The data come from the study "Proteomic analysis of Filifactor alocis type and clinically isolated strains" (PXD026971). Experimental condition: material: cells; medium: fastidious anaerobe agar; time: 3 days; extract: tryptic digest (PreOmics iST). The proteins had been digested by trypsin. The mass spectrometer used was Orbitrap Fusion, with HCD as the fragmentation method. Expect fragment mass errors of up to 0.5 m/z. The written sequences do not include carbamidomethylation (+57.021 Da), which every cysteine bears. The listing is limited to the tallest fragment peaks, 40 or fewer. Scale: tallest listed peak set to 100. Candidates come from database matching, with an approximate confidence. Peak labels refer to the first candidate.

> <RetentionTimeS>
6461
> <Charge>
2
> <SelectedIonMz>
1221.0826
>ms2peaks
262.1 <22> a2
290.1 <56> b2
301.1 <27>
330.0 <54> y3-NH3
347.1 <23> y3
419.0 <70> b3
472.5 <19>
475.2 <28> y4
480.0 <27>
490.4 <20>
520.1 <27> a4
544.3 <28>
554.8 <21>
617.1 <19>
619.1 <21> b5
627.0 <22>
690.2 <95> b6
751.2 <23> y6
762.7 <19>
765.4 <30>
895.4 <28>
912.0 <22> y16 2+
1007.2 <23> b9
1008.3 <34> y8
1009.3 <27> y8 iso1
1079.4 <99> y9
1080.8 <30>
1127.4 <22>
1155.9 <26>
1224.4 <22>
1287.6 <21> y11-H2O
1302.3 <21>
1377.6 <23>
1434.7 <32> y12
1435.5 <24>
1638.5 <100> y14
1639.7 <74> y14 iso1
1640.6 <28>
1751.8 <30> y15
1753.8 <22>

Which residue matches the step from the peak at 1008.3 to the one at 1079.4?
Measured gap 71.1 versus residue mass 71.0: a match to alanine (A).

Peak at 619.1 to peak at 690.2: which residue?
Delta = 71.1; match: alanine (A) (residue mass 71.0).

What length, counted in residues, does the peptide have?
It contains 21 residues.

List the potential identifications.
CEEEAAIGFELLAQEFEQSIK
How sure: 99%

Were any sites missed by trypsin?
No, none.

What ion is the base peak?
m/z 1638.5, ion y14, the last 14 residues (GFELLAQEFEQSIK), charge 1+.

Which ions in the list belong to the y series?
y3, y4, y6, y8, y9, y12, y14, y15 and y16.